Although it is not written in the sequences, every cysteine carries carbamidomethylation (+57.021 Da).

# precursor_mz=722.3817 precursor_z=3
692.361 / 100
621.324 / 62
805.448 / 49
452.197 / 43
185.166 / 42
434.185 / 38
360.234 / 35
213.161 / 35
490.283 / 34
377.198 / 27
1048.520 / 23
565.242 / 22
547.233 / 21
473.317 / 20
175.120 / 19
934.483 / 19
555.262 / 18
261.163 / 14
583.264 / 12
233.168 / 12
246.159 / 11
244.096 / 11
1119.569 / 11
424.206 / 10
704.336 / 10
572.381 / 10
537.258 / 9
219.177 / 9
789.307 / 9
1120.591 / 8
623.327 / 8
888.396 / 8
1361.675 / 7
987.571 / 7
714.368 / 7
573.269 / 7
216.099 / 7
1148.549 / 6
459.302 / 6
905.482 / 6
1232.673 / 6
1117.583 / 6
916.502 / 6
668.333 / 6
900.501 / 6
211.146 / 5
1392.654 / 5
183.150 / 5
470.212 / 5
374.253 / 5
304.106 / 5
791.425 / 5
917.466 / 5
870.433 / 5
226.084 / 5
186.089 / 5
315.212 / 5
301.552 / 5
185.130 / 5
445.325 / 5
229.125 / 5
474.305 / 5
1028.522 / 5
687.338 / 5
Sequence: VIFLVNSGSEANELAMLMAR
How sure: firm
Modified residues: none | Chemical formula: C94H157N25O29S2 | Calculated mass: 2164.1020 Da | Mass error: +9.8 ppm | Matched intensity: 62% | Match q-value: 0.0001 | From protein: Alanine--glyoxylate aminotransferase 2, mitochondrial (AGXT2, Q9BYV1) | Location: 163-182 | Measured neutral mass: 2164.123 Da | Order not shown by the fragments: V1-I2, N6-S7, S9-E10
Matched peaks:
692.361 / 100 [y6]
621.324 / 62 [y5]
805.448 / 49 [y7]
452.197 / 43 [n/a]
185.166 / 42 [a2]
434.185 / 38 [n/a]
360.234 / 35 [b3]
213.161 / 35 [b2]
490.283 / 34 [y4]
377.198 / 27 [y3]
1048.520 / 23 [y9]
565.242 / 22 [n/a]
547.233 / 21 [n/a]
473.317 / 20 [b4]
175.120 / 19 [y1]
934.483 / 19 [y8]
555.262 / 18 [n/a]
261.163 / 14 [int IF]
583.264 / 12 [n/a]
233.168 / 12 [int IF-CO]
246.159 / 11 [y2]
244.096 / 11 [int NE]
1119.569 / 11 [y10]
424.206 / 10 [n/a]
704.336 / 10 [n/a]
572.381 / 10 [b5]
537.258 / 9 [n/a]
219.177 / 9 [n/a]
789.307 / 9 [n/a]
1120.591 / 8 [n/a]
623.327 / 8 [n/a]
888.396 / 8 [n/a]
1361.675 / 7 [n/a]
987.571 / 7 [n/a]
714.368 / 7 [n/a]
573.269 / 7 [n/a]
216.099 / 7 [int NE-CO]
1148.549 / 6 [n/a]
459.302 / 6 [n/a]
905.482 / 6 [n/a]
1232.673 / 6 [n/a]
1117.583 / 6 [b11]
916.502 / 6 [n/a]
668.333 / 6 [y12^2+]
900.501 / 6 [n/a]
211.146 / 5 [n/a]
1392.654 / 5 [y13]
183.150 / 5 [n/a]
470.212 / 5 [n/a]
374.253 / 5 [n/a]
304.106 / 5 [n/a]
791.425 / 5 [n/a]
917.466 / 5 [y8-NH3]
870.433 / 5 [n/a]
226.084 / 5 [int NE-H2O]
186.089 / 5 [int AN]
315.212 / 5 [n/a]
301.552 / 5 [n/a]
185.130 / 5 [int LA]
445.325 / 5 [n/a]
229.125 / 5 [n/a]
474.305 / 5 [n/a]
1028.522 / 5 [b10-H2O]
687.338 / 5 [n/a]

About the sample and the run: The sample under study is from Homo sapiens. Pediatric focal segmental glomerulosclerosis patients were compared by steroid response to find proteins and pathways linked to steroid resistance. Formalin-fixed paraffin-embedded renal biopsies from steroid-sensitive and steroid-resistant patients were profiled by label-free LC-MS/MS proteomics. Conditions of this sample: material: kidney biopsy, formalin-fixed paraffin-embedded; clinical group: focal segmental glomerulosclerosis (children). Proteins were cut into peptides with trypsin. Setup: Q Exactive HF, HCD.